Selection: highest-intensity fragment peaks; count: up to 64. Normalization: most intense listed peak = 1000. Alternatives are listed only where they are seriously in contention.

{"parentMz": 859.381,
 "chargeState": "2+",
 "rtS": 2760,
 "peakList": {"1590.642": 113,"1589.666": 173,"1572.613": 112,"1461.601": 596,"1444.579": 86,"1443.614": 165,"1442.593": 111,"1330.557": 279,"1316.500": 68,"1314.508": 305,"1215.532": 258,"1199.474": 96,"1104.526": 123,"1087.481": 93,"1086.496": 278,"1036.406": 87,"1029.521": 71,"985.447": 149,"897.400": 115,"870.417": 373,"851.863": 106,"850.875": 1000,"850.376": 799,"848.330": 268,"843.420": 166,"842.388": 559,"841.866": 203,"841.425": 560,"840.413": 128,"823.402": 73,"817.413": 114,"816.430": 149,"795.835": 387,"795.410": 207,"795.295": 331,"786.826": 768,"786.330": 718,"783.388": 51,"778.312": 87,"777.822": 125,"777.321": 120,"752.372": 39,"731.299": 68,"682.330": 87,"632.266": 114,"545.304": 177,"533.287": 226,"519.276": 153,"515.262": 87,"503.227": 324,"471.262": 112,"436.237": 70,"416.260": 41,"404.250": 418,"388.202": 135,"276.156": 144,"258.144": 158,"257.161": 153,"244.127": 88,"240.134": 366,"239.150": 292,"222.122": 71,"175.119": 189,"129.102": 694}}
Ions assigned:
850.875 p-NH3 2+
850.376 p-H2O 2+
786.826 y13-NH3 2+
786.330 b13 2+
129.102 y1-H2O
1461.601 y12
404.250 y3
870.417 y7
240.134 b2-NH3
503.227 b4
1314.508 b11
239.150 b2-H2O
1330.557 y11
1086.496 y9
848.330 b7
1215.532 y10
1589.666 y13
1443.614 y12-H2O
258.144 y2-H2O
519.276 y4
257.161 b2
985.447 y8
276.156 y2
388.202 b3
777.822 b13-NH3 2+
777.321 b13-H2O 2+
632.266 b5
1572.613 y13-NH3
1442.593 b12
1199.474 b10
244.127 internal DK
1036.406 b9
682.330 y5
1444.579 y12-NH3
731.299 y12 2+
783.388 y6
Top candidate: KQMDETDSTYDKEK
Confidence: near certain, 99%
Alternatives: none in contention
Theoretical neutral mass: 1716.7512 Da
Bonds covered: 13 of 13
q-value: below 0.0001
Order taken from the database: none

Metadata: Experimental condition: organism: Synechococcus; treatment: uninfected. Proteolytic enzyme: trypsin. Fragmentation was carried out by HCD, with Q Exactive as the instrument.